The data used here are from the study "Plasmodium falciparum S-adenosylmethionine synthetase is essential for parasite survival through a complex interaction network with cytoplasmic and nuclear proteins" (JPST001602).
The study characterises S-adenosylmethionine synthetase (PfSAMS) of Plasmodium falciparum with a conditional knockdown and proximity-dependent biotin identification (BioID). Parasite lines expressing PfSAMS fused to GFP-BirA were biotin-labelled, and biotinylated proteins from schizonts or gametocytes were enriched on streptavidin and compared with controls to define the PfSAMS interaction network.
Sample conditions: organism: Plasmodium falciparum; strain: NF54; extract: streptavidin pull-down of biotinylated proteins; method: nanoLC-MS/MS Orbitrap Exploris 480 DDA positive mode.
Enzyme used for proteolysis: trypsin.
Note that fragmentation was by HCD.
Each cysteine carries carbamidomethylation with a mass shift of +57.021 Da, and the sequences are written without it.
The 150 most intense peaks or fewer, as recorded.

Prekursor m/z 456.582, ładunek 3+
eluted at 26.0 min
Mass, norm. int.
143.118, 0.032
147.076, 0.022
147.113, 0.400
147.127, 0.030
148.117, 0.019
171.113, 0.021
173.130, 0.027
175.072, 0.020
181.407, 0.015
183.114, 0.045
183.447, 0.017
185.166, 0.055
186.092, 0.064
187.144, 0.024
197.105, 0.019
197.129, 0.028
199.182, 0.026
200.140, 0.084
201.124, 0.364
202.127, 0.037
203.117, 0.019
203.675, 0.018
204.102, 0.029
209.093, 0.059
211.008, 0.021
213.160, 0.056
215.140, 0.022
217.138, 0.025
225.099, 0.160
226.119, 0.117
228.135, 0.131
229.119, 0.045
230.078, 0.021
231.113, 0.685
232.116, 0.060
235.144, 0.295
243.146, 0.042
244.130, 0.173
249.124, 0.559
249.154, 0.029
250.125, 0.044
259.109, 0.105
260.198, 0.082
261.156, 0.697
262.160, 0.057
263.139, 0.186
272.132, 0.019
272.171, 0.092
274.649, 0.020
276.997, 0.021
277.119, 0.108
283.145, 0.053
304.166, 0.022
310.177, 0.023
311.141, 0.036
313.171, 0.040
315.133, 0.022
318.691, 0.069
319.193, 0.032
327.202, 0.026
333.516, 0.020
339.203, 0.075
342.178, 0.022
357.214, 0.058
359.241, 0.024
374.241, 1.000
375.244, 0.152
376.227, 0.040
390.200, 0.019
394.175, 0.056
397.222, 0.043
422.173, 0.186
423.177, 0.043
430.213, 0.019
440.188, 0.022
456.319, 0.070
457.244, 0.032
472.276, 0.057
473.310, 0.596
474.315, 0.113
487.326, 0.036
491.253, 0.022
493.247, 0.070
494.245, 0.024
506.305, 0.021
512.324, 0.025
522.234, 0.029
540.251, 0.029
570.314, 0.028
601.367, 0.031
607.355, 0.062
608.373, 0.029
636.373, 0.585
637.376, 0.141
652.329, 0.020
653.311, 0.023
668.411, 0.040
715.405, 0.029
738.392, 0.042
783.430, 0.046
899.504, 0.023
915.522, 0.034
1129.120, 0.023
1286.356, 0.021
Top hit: DLSHSINNINLK (confidence 0.99)
Calculated monoisotopic mass: 1366.7205 Da
Explained intensity: 24%
Backbone bonds with an ion: 8 of 11
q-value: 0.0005
Marked peaks: 147.11: y1, 148.12: y1 isotope, 201.12: a2, 202.13: a2 isotope, 229.12: b2, 260.20: y2, 342.18: int INN, 357.21: y3-NH3, 374.24: y3, 375.24: y3 isotope, 487.33: y4, 522.23: b5-H2O, 570.31: y10++, 601.37: y5, 715.41: y6, 915.52: y8